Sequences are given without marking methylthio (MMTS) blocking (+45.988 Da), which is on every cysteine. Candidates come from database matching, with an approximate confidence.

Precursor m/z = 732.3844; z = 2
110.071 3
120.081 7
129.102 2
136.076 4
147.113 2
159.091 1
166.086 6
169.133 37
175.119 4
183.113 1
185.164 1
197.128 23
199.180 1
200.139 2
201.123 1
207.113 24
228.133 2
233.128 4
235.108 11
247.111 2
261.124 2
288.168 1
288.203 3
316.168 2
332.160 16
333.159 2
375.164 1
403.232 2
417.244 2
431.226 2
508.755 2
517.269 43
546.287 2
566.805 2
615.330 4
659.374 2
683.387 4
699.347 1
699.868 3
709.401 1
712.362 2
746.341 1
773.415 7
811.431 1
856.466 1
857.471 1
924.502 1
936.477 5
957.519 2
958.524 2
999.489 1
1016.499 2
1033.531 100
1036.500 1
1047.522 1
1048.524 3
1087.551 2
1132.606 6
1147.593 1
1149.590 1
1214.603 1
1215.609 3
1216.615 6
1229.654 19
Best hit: SFPVPYNLEELR (confidence 99%)
Elemental formula: C68H102N16O20 | Mass error: +5.9 ppm | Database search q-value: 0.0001 | Measured neutral mass: 1462.754 Da | Order not fixed by the main ion series: S1-F2
Interpreted peaks: 1033.531: y8; 517.269: y8++; 169.133: internal-PV-CO; 207.113: a2; 197.128: internal-PV; 1229.654: y10; 332.160: b3; 235.108: b2; 773.415: y6; 120.081: immonium F; 1132.606: y9; 936.477: y7; 136.076: immonium Y; 615.330: y10++; 233.128: internal-PY-CO; 175.119: y1; 288.203: y2; 261.124: internal-PY; 431.226: b4; 659.374: y5; 1016.499: y8-NH3; 546.287: y4; 200.139: internal-NL-CO; 566.805: y9++; 403.232: a4; 508.755: y8-NH3++; 417.244: y3; 228.133: internal-NL; 375.164: internal-PYN; 746.341: internal-PYNLEE; 1047.522: b9

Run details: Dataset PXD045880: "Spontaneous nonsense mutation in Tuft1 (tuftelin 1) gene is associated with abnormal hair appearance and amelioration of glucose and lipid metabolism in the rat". The sample derives from Rattus norvegicus. Experimental condition: strain: BXH6 recombinant inbred; material: liver; genotype: Tuft1 nonsense mutant. The protease here was trypsin. Fragment spectra were generated by HCD and measured on Orbitrap Exploris 480.